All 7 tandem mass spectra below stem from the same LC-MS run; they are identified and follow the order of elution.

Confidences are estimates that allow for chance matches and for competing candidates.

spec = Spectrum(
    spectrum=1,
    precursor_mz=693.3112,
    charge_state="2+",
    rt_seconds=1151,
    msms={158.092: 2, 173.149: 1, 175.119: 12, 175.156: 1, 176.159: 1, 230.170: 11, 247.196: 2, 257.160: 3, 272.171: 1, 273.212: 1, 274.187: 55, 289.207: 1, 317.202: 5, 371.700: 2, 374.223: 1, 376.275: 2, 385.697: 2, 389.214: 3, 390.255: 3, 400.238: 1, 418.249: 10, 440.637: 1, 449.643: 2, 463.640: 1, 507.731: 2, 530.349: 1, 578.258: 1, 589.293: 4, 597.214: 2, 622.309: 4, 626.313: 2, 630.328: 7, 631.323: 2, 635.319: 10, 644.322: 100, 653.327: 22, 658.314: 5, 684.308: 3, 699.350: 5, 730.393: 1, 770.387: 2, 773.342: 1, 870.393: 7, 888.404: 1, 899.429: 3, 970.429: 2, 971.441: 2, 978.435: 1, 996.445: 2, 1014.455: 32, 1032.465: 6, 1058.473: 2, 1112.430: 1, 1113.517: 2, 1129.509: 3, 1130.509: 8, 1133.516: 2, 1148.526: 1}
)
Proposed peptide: (tmt)-STPDS(ph)AEDVR [almost certain, 99%]
Bond coverage: 7 of 9
Cleavage: one end was not made by the enzyme
Annotation: 175.119 = y1 | 274.187 = y2 | 389.214 = y3 | 589.293 = y5 | 317.202 = b1 | 418.249 = b2 | 630.328 = b4 | 1112.430 = b8 | 158.092 = y1-17 | 257.160 = y2-17 | 658.314 = y6-98 | 773.342 = y7-98 | 870.393 = y8-98 | 971.441 = y9-98 | 400.238 = b2-18 | 699.350 = b5-98 | 770.387 = b6-98 | 899.429 = b7-98 | 1014.455 = b8-98 | 1113.517 = b9-98 | 289.207 = a1 | 390.255 = a2 | 644.322 = p-98^2+ | 684.308 = p-18^2+ | 230.170 = tag ion

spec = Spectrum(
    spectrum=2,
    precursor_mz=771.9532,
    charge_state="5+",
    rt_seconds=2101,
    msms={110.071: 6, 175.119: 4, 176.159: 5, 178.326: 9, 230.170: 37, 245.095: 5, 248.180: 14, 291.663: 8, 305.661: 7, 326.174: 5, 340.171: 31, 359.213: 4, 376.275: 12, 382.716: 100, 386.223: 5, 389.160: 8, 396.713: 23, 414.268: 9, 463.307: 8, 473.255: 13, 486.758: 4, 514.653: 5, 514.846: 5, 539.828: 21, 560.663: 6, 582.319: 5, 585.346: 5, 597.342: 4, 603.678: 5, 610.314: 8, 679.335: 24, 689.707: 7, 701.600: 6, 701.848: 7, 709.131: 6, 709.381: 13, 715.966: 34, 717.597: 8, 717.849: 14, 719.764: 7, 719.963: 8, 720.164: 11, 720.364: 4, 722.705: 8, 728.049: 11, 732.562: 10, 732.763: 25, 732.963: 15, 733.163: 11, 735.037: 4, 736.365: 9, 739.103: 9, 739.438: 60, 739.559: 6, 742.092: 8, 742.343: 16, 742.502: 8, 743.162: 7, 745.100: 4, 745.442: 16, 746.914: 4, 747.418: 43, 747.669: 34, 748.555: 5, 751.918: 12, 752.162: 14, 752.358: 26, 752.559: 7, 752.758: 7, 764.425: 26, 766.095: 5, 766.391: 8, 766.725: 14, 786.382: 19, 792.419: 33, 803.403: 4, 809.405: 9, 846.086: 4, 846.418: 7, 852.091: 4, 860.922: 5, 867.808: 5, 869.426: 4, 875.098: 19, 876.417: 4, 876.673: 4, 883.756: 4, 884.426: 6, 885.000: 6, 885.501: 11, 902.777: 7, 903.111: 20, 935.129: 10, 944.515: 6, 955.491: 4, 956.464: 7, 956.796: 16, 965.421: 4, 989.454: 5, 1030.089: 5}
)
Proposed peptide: (tmt)-EGGHS(ph)LPM(ox)S(ph)QEDDEEEEK(tmt)DEK(tmt)ESK(tmt) at M+1 [highly likely, 95%]
Bond coverage: 15 of 23
Annotation: 376.275 = y1 | 463.307 = y2 | 539.828 = y5^2+ | 597.342 = y6^2+ | 560.663 = y8^3+ | 603.678 = y9^3+ | 689.707 = y11^3+ | 728.049 = y12^3+ | 766.391 = y13^3+ | 809.405 = y14^3+ | 852.091 = y15^3+ | 359.213 = b1 | 473.255 = b3 | 610.314 = b4 | 305.661 = b4^2+ | 389.160 = b5^2+ | 679.335 = b5-98 | 340.171 = b5-98^2+ | 792.419 = b6-98 | 396.713 = b6-98^2+ | 582.319 = a4 | 752.162 = p-98^5+ | 110.071 = imm H | 230.170 = tag ion | 752.358 = p-98^5+ M+1 | 752.559 = p-98^5+ M+2 | 752.758 = p-98^5+ M+3 | 766.725 = y13^3+ M+1

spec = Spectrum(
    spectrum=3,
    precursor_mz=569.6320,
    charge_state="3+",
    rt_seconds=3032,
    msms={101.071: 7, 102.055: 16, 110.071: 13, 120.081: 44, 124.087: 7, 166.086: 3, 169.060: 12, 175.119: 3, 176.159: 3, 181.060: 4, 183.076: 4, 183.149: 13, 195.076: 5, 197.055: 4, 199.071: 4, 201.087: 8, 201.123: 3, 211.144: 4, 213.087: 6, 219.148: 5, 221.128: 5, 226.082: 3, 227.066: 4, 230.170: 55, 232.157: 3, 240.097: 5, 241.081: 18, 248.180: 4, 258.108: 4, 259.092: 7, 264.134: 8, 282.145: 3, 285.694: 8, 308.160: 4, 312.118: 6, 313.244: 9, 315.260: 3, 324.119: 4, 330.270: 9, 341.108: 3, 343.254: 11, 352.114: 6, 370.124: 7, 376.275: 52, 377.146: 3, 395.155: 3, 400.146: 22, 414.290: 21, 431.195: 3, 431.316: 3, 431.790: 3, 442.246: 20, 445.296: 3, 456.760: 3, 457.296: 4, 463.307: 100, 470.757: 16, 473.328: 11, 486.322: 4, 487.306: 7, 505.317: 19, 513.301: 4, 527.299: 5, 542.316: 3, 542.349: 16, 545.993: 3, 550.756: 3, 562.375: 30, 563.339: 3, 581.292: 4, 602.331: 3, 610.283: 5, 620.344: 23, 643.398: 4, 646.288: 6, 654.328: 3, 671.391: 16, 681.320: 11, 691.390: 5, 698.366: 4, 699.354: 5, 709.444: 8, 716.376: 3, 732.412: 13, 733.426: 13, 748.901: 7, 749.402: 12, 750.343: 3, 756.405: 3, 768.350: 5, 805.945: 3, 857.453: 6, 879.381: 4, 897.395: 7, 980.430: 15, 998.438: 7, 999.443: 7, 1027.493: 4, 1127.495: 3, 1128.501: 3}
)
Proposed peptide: C(mmts)LHPLASETFVSK(tmt) [almost certain, 99%]
Bond coverage: 9 of 12
Annotation: 376.275 = y1 | 463.307 = y2 | 232.157 = y2^2+ | 562.375 = y3 | 709.444 = y4 | 400.146 = b3 | 610.283 = b5 | 681.320 = b6 | 768.350 = b7 | 897.395 = b8 | 998.438 = b9 | 445.296 = y2-18 | 240.097 = b4-18^2+ | 750.343 = b7-18 | 879.381 = b8-18 | 980.430 = b9-18 | 1127.495 = b10-18 | 102.055 = imm E | 110.071 = imm H | 120.081 = imm F | 230.170 = tag ion | 999.443 = b9 M+1 | 1128.501 = b10-18 M+1

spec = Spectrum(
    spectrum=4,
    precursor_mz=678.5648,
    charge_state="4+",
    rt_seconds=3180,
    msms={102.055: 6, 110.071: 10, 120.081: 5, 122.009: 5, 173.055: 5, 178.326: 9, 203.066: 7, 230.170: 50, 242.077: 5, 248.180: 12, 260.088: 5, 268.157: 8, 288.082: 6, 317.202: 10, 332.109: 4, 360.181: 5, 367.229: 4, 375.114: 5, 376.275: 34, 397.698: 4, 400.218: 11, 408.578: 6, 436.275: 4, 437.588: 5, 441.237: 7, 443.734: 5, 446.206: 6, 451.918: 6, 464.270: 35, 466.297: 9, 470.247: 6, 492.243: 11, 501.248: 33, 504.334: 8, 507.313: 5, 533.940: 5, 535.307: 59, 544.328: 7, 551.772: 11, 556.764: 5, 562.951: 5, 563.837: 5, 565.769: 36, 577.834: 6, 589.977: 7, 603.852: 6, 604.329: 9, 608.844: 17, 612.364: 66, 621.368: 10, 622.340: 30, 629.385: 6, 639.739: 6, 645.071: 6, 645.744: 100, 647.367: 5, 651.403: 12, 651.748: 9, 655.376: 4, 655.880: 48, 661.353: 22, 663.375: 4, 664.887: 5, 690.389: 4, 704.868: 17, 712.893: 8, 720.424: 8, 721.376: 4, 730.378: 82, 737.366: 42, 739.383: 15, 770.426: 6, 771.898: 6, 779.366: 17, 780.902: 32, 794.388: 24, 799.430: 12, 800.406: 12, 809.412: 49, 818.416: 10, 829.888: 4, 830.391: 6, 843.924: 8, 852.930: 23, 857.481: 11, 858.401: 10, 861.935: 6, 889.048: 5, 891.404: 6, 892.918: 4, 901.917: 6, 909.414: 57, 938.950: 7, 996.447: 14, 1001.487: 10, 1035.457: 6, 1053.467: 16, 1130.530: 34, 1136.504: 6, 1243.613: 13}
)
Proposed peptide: (tmt)-SFASDGDSGTC(mmts)SPLRHS(ph)FQK(tmt) [almost certain, 99%]
Bond coverage: 15 of 19
Cleavage: one end was not made by the enzyme
Annotation: 376.275 = y1 | 504.334 = y2 | 651.403 = y3 | 661.353 = y8^2+ | 441.237 = y8^3+ | 704.868 = y9^2+ | 470.247 = y9^3+ | 779.366 = y10^2+ | 829.888 = y11^2+ | 858.401 = y12^2+ | 901.917 = y13^2+ | 317.202 = b1 | 464.270 = b2 | 535.307 = b3 | 622.340 = b4 | 737.366 = b5 | 794.388 = b6 | 909.414 = b7 | 996.447 = b8 | 1053.467 = b9 | 720.424 = y4-98 | 857.481 = y5-98 | 563.837 = y7-98^2+ | 612.364 = y8-98^2+ | 655.880 = y9-98^2+ | 730.378 = y10-98^2+ | 780.902 = y11-98^2+ | 809.412 = y12-98^2+ | 852.930 = y13-98^2+ | 892.918 = y13-18^2+ | 938.950 = y15-98^2+ | 604.329 = b4-18 | 891.404 = b7-18 | 1035.457 = b9-18 | 1136.504 = b10-18 | 436.275 = a2 | 507.313 = a3 | 173.055 = internal DG | 203.066 = internal SD | 242.077 = internal SDG-18 | 260.088 = internal SDG | 288.082 = internal DGD | 375.114 = internal SDGD | 110.071 = imm H | 120.081 = imm F | 230.170 = tag ion | 830.391 = y11^2+ M+1

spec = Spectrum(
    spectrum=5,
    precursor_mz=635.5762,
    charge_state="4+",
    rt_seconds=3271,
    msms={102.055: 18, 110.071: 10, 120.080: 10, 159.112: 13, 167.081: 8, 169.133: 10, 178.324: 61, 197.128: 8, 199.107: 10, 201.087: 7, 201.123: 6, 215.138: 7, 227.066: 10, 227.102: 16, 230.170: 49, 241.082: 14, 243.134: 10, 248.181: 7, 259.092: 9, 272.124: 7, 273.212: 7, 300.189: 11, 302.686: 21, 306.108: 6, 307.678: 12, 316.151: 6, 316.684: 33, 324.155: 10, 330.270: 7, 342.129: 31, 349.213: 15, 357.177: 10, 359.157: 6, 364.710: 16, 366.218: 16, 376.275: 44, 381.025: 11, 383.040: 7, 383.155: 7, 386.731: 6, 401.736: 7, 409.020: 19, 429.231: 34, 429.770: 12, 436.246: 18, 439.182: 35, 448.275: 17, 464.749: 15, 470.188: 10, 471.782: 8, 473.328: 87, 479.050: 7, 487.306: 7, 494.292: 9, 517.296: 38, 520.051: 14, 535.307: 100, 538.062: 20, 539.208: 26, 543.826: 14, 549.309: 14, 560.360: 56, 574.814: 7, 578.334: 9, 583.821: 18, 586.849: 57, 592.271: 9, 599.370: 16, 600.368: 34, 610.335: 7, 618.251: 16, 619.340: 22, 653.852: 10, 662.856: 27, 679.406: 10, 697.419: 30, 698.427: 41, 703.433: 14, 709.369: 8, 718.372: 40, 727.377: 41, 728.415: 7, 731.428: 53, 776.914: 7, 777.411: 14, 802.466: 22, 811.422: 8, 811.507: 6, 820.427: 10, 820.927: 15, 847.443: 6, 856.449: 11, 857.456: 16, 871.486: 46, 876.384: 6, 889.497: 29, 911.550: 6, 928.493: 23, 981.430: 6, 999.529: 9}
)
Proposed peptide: (tmt)-AFSPVASVESAS(ph)GETLHSPK(tmt) [highly likely, 95%]
Bond coverage: 11 of 19
Cleavage: one end was not made by the enzyme
Annotation: 376.275 = y1 | 473.328 = y2 | 560.360 = y3 | 697.419 = y4 | 349.213 = y4^2+ | 911.550 = y6 | 549.309 = y8^2+ | 448.275 = b2 | 535.307 = b3 | 731.428 = b5 | 802.466 = b6 | 889.497 = b7 | 679.406 = y4-18 | 583.821 = y9-98^2+ | 619.340 = y10-98^2+ | 662.856 = y11-98^2+ | 727.377 = y12-98^2+ | 776.914 = y13-98^2+ | 820.427 = y14-98^2+ | 517.296 = b3-18 | 871.486 = b7-18 | 273.212 = a1 | 703.433 = a5 | 316.151 = internal SVE | 102.055 = imm E | 110.071 = imm H | 120.080 = imm F | 230.170 = tag ion | 777.411 = y13-98^2+ M+1 | 820.927 = y14-98^2+ M+1

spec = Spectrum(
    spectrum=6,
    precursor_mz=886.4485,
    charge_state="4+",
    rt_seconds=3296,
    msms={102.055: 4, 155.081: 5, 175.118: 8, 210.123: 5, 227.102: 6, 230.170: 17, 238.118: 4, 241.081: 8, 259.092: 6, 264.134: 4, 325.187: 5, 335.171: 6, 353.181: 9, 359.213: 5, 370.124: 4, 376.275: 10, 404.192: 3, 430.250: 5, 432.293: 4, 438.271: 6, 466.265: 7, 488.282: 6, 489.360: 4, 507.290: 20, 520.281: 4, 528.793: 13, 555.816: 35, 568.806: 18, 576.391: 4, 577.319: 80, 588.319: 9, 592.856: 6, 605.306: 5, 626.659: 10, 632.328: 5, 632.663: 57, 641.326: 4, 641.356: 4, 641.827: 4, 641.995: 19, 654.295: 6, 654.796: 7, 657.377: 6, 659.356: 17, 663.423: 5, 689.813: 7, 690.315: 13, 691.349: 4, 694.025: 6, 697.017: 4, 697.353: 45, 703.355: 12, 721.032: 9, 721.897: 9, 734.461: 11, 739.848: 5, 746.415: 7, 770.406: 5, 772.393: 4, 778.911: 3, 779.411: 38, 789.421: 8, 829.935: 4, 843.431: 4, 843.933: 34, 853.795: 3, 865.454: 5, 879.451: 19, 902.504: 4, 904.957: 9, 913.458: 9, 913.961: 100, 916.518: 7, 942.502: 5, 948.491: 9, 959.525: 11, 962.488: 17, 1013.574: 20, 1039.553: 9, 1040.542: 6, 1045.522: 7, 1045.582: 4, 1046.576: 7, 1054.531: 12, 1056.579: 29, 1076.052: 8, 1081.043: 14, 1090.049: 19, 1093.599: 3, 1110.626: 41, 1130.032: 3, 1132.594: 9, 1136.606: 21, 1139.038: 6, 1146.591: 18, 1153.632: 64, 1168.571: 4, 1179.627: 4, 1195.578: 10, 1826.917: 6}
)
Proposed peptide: (tmt)-EAGTAPAK(tmt)EEDEAS(ph)PPSALPPGLGSRALER at M+1 [highly likely, 90%]
Bond coverage: 14 of 29
Annotation: 175.118 = y1 | 488.282 = y4 | 359.213 = b1 | 430.250 = b2 | 588.319 = b4 | 659.356 = b5 | 592.856 = b8^2+ | 657.377 = b9^2+ | 721.897 = b10^2+ | 779.411 = b11^2+ | 843.933 = b12^2+ | 879.451 = b13^2+ | 1139.038 = b18^2+ | 1195.578 = b19^2+ | 770.406 = b11-18^2+ | 1826.917 = b14-98 | 913.961 = b14-98^2+ | 962.488 = b15-98^2+ | 1054.531 = b17-98^2+ | 1090.049 = b18-98^2+ | 1130.032 = b18-18^2+ | 1146.591 = b19-98^2+ | 325.187 = internal PGLG | 353.181 = internal PPSA | 466.265 = internal PPSAL | 102.055 = imm E | 230.170 = tag ion

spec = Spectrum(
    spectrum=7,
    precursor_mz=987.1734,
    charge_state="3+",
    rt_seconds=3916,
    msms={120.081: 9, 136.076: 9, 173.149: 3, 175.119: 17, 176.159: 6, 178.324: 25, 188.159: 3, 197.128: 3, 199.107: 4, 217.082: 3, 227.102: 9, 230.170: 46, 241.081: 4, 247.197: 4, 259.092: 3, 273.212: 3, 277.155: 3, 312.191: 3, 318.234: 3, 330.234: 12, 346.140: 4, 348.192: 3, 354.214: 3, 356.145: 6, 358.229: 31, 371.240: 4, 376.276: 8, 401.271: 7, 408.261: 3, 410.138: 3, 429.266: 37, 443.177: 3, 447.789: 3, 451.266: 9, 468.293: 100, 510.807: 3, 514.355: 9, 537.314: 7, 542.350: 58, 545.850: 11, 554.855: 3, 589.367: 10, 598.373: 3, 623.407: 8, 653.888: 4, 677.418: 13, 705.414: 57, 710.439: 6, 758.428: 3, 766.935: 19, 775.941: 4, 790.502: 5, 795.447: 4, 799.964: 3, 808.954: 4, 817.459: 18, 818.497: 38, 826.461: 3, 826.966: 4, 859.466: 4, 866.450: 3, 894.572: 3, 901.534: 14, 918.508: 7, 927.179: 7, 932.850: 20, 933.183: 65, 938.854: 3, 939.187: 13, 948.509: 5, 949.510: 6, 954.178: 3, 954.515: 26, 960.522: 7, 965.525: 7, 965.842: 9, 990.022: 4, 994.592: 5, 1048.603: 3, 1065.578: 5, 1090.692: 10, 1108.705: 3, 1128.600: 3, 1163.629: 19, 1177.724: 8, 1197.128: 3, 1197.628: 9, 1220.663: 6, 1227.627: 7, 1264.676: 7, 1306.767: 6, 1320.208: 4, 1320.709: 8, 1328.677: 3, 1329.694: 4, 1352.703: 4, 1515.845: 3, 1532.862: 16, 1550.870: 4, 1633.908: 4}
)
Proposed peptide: (tmt)-QALYLM(ox)FDTPQ(deam)ES(ph)PVK(tmt)SPPVR at M+1 [highly likely, 90%]
Bond coverage: 12 of 20
Annotation: 175.119 = y1 | 371.240 = y3 | 468.293 = y4 | 1108.705 = y8 | 554.855 = y8^2+ | 866.450 = y13^2+ | 358.229 = b1 | 429.266 = b2 | 542.350 = b3 | 705.414 = b4 | 818.497 = b5 | 965.525 = b6 | 1227.627 = b8 | 1328.677 = b9 | 354.214 = y3-17 | 451.266 = y4-17 | 537.314 = y5-18 | 894.572 = y6-18 | 447.789 = y6-18^2+ | 1090.692 = y8-18 | 545.850 = y8-18^2+ | 1177.724 = y9-98 | 589.367 = y9-98^2+ | 1306.767 = y10-98 | 653.888 = y10-98^2+ | 1532.862 = y12-98 | 766.935 = y12-98^2+ | 1633.908 = y13-98 | 817.459 = y13-98^2+ | 901.534 = b6-64 | 948.509 = b6-17 | 1048.603 = b7-64 | 1163.629 = b8-64 | 1264.676 = b9-64 | 1197.128 = b17-98^2+ | 330.234 = a1 | 401.271 = a2 | 514.355 = a3 | 677.418 = a4 | 790.502 = a5 | 954.178 = p-98^3+ | 197.128 = internal PV | 199.107 = internal TP | 217.082 = internal DT | 227.102 = internal PQ(deam) | 241.081 = internal Q(deam)E-18 | 259.092 = internal Q(deam)E | 277.155 = internal LY | 348.192 = internal ALY | 356.145 = internal PQ(deam)E | 410.138 = internal M(ox)FD | 443.177 = internal DTPQ(deam) | 120.081 = imm F | 136.076 = imm Y | 230.170 = tag ion | 949.510 = b6-17 M+1 | 954.515 = p-98^3+ M+1 | 1197.628 = b17-98^2+ M+1

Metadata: In terms of species, the sample is from Mus musculus. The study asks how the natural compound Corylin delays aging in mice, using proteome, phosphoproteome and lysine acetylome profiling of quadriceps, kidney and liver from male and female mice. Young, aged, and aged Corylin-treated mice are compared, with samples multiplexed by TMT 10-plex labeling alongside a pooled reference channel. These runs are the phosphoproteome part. Recorded for this sample: strain: C57BL/6J; material: quadriceps muscle; extract: TiO2 phosphopeptide enrichment (acetyl-lysine flow-through); sex: female; mixed groups: young, aged, aged + Corylin, pooled reference. The enzyme used for digestion was trypsin. The instrument was Orbitrap Fusion Lumos.